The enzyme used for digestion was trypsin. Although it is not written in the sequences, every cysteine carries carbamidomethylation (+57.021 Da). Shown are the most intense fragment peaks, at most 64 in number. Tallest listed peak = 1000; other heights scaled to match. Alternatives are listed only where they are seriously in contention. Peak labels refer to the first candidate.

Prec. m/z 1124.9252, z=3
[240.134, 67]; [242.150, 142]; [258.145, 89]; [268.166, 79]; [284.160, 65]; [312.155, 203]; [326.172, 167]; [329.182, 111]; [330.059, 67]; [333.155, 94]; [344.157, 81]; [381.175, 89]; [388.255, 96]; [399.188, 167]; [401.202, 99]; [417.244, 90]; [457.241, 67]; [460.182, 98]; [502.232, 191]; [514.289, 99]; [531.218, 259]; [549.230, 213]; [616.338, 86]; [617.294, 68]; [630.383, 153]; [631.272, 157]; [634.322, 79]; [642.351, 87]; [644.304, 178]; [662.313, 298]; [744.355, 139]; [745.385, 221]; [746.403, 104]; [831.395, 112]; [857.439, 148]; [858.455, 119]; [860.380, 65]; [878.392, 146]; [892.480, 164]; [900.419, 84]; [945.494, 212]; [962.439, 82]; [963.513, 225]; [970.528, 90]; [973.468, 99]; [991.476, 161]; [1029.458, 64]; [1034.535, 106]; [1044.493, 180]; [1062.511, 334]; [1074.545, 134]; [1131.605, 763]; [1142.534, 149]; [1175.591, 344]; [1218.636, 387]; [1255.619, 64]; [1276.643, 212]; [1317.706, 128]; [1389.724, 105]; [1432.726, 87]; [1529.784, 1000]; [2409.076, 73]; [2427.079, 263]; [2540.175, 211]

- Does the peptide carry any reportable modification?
  No modifications to list.

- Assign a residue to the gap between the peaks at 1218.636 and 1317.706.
  The gap amounts to 99.070; the matching residue is valine (V) at residue mass 99.068.

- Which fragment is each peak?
  y3 +IQK 388.255
y5 +EI 630.383
y7 +FD 892.480
y8 +A 963.513
y10 +PA 1131.605
y11 +S 1218.636
y12 +V 1317.706
y13 +D 1432.726
y14 +P 1529.784
b6 549.230
b7 +I 662.313
b9 +TD 878.392
b10 +I 991.476
b11 +A 1062.511
b12 +L 1175.591
y2-NH3 258.145
y8-H2O 945.494
b5-H2O 460.182
b6-H2O 531.218
b7-H2O 644.304
b9-H2O 860.380
b10-H2O 973.468
b11-H2O 1044.493
a7 634.322
internal PAA 240.134
internal LQ 242.150
internal VSP 284.160
internal PDV 312.155
internal LPD 326.172
internal LQS 329.182
internal GGFA 333.155
internal QSQ 344.157
internal PDVS 399.188
internal AITD 401.202
internal LQSQ 457.241
internal PAAFD 502.232
internal PAAFDE 631.272

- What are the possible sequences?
  TDGGFAITDIALQSQIVLPDVSPAAFDEIIQK
Certainty: 99%
Not ruled out: n/a

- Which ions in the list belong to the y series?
  y3, y5, y7, y8, y10, y11, y12, y13 and y14.

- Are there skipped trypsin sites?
  No.